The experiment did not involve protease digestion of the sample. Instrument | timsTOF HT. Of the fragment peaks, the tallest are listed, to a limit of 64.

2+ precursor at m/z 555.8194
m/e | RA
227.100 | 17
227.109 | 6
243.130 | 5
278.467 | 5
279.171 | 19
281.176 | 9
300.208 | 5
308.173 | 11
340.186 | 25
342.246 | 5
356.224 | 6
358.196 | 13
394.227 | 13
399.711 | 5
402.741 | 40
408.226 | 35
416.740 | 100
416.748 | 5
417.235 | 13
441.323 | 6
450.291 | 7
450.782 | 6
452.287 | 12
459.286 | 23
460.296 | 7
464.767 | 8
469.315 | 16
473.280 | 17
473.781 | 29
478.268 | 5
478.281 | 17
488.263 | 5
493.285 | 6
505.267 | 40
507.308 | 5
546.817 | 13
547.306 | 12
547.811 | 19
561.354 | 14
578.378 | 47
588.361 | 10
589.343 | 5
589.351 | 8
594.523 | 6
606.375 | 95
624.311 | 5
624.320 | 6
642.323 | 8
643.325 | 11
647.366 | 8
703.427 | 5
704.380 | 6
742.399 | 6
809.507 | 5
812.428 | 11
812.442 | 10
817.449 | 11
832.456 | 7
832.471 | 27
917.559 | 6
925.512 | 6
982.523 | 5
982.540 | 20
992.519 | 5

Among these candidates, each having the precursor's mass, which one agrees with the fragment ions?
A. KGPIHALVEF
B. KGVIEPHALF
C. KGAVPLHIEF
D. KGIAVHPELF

Which one? D, KGIAVHPELF.

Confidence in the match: 0.99
Identified fragments: 279.171 [y2]; 505.267 [y4]; 642.323 [y5]; 812.428 [y7]; 925.512 [y8]; 982.540 [y9]; 469.315 [b5]; 606.375 [b6]; 703.427 [b7]; 832.471 [b8]; 416.740 [b8^2+]; 473.280 [b9^2+]; 624.311 [y5-H2O]; 452.287 [b5-NH3]; 588.361 [b6-H2O]; 589.343 [b6-NH3]; 408.226 [b8-NH3^2+]; 464.767 [b9-NH3^2+]; 441.323 [a5]; 578.378 [a6]; 546.817 [prec-H2O^2+]; 547.306 [prec-NH3^2+]; 308.173 [int(AVH)]; 340.186 [int(PEL)]